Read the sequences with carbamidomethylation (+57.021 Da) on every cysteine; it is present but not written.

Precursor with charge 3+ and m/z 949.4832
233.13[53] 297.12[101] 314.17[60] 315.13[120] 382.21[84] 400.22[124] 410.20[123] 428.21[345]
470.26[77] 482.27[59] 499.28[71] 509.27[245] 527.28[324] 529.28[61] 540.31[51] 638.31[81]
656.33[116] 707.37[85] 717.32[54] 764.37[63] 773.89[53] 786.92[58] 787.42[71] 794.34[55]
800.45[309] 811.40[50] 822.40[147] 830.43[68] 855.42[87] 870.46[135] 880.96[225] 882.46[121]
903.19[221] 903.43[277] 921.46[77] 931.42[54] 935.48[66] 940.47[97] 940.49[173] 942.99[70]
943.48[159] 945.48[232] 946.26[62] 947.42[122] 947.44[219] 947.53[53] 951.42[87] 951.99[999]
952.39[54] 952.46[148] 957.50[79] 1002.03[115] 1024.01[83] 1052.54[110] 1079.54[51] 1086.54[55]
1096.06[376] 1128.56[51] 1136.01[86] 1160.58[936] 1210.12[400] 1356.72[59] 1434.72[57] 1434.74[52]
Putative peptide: EANLVESTLETSGM(+15.99)KPTELPSVSSVPK (0.90)
Mass error: +0.4 ppm
Explained intensity: 54%
Bond coverage: 11 of 26
Precursor neutral mass: 2845.428 Da
Residues whose order the peaks leave open: E1-N3, G13-L19, P20-K27
Annotated peaks:
297.12  b3-H2O
315.13  b3
400.22  a4
410.20  b4-H2O
428.21  b4
499.28  y5-H2O
509.27  b5-H2O
527.28  b5
638.31  b6-H2O
656.33  b6
786.92  y15++
787.42  y15++ isotope
800.45  y8
830.43  y16++
880.96  y17++
940.47  b9-NH3
943.48  precursor-H2O+++
945.48  y18++
957.50  b9
1002.03  y19++
1024.01  b19++
1052.54  y20++
1086.54  b10
1096.06  y21++
1160.58  y22++
1210.12  y23++

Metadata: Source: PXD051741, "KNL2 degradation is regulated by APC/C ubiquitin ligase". The biological source of the sample is Arabidopsis thaliana. Protease used: trypsin. These spectra were measured on maXis.